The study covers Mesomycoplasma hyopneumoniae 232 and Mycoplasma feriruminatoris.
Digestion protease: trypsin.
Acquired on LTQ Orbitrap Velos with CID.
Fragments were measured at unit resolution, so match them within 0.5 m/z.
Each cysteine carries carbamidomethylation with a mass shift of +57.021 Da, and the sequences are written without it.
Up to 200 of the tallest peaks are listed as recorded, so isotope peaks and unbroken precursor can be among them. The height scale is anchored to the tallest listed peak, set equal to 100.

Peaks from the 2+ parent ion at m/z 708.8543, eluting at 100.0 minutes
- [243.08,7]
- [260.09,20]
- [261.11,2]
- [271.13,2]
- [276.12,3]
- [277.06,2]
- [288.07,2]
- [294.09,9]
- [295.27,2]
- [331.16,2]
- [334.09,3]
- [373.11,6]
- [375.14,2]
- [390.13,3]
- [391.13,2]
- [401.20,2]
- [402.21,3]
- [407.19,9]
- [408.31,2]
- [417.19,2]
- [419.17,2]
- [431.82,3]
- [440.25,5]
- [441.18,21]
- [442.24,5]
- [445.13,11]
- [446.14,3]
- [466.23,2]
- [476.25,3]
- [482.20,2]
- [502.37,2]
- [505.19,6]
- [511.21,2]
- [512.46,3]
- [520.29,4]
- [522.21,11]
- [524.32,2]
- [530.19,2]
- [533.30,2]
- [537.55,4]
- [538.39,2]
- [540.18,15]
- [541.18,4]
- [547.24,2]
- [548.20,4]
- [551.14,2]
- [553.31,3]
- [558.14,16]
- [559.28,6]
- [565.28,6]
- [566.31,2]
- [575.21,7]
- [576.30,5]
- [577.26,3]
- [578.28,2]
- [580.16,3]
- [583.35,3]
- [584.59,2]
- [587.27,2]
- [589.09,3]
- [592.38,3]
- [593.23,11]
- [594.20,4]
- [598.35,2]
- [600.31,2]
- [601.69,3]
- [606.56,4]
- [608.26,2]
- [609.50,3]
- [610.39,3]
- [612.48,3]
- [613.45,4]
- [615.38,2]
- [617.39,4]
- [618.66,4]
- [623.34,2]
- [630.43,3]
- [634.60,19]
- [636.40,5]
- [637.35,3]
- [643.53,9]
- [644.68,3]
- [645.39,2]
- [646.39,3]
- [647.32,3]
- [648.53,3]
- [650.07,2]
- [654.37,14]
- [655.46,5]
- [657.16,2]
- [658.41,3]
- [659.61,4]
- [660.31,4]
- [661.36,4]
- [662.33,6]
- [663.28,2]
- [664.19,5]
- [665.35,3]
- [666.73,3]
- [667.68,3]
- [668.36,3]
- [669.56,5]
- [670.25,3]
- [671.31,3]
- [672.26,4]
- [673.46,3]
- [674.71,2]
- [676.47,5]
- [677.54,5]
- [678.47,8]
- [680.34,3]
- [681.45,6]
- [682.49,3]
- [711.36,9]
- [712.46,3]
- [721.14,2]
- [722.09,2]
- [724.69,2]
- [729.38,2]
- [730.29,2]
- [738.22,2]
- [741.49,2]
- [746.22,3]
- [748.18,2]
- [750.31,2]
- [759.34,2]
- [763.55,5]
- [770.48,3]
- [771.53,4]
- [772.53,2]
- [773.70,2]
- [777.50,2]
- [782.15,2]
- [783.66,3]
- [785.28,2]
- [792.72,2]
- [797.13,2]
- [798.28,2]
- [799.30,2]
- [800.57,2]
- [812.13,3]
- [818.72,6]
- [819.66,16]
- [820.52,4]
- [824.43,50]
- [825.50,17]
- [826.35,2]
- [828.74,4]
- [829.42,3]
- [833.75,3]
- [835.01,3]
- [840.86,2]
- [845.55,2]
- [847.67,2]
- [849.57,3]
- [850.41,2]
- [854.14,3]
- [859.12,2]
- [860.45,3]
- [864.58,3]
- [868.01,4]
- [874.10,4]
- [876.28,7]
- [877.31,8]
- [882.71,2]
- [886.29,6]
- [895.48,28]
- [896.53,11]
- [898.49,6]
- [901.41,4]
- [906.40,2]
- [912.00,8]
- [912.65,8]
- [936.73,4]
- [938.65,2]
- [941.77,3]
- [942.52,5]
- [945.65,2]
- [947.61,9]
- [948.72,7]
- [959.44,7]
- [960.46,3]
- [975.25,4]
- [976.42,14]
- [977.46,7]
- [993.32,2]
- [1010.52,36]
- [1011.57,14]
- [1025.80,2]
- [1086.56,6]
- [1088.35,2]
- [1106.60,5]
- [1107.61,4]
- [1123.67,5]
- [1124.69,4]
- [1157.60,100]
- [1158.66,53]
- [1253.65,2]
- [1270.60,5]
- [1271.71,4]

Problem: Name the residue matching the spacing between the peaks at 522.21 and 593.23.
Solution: Peak-to-peak difference 71.02; matches alanine (A), residue mass 71.04.

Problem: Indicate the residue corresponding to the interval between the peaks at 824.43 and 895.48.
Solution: Difference 71.05, in line with alanine (A) (residue mass 71.04).

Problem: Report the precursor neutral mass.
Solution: A neutral mass of 1415.694 Da follows from (m/z − 1.00728) × 2.

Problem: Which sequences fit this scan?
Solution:
#1 MQFDALGNVFFK, 99%

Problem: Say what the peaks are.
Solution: y2 = 294.09 | y3 = 441.18 | y4 = 540.18 | y5 = 654.37 | y6 = 711.36 | y7 = 824.43 | y8 = 895.48 | y9 = 1010.52 | y10 = 1157.60 | y11++ = 643.53 | b2 = 260.09 | b3 = 407.19 | b4 = 522.21 | b5 = 593.23 | b9 = 976.42 | b11 = 1270.60 | b2-NH3 = 243.08 | b3-NH3 = 390.13 | b4-NH3 = 505.19 | b5-H2O = 575.21 | b9-NH3 = 959.44 | b3 isotope = 408.31 | y3 isotope = 442.24 | y4 isotope = 541.18 | b5 isotope = 594.20 | y5 isotope = 655.46 | y6 isotope = 712.46 | y7 isotope = 825.50 | y8 isotope = 896.53 | b9-NH3 isotope = 960.46 | b9 isotope = 977.46 | y9 isotope = 1011.57 | y10 isotope = 1158.66 | b11 isotope = 1271.71

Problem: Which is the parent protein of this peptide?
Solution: Leucine-rich repeat domain-containing protein (mhp254, Q601E8, Mesomycoplasma hyopneumoniae), residues 246 to 257.

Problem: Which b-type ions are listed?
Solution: b2, b3, b4, b5, b9 and b11.

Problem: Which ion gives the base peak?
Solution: The m/z 1157.60 peak is y10, meaning the last 10 residues (FDALGNVFFK), charge 1+.

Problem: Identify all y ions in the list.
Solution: y2, y3, y4, y5, y6, y7, y8, y9, y10 and y11.